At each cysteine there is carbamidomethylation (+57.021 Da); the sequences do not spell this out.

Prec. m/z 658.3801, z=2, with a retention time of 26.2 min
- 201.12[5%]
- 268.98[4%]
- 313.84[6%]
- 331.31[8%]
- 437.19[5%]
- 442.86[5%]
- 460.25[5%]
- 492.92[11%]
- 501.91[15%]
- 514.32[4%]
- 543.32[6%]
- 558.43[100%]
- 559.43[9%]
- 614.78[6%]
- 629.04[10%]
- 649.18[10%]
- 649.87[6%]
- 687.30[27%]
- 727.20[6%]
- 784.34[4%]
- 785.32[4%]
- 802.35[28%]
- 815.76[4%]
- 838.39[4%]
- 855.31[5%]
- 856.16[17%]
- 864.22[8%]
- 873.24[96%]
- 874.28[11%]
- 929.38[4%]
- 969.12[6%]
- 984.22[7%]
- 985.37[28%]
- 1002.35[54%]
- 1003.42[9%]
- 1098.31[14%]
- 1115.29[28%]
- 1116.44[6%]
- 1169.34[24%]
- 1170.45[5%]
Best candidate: SLLEADKVELAK
Estimated confidence: confident
Alternatives: n/a
Molecular formula: C58H102N14O20; Mass error: +4.7 ppm; Explained intensity: 85%; From protein: Phosphoglycerate kinase (pgk, A0A2T5IN96); Species: Trichococcus patagoniensis; Observed mass: 1314.746 Da; Order taken from the database: K7-V8
What each peak is: 460.25 y4, 687.30 y6, 802.35 y7, 873.24 y8, 437.19 y8++, 1002.35 y9, 501.91 y9++, 1115.29 y10, 558.43 y10++, 614.78 y11++, 629.04 b6, 856.16 b8, 985.37 b9, 1098.31 b10, 1169.34 b11, 784.34 y7-H2O, 785.32 y7-NH3, 855.31 y8-H2O, 984.22 y9-H2O, 838.39 b8-H2O, 649.18 parent-H2O++, 874.28 y8 isotope, 1003.42 y9 isotope, 1116.44 y10 isotope, 1170.45 b11 isotope

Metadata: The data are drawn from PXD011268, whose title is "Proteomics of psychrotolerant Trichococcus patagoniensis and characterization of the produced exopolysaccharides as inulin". This one is from Trichococcus patagoniensis. Sample conditions: strain: DSM 18806T; material: cells; treatment: growth at 0 °C; extract: French press lysate, in-gel tryptic digest; fraction: gel slice b. Protein cleavage by trypsin. The instrument was LTQ Orbitrap, and the fragmentation method was CID. Low-resolution MS/MS; allow 0.5 m/z on fragment masses.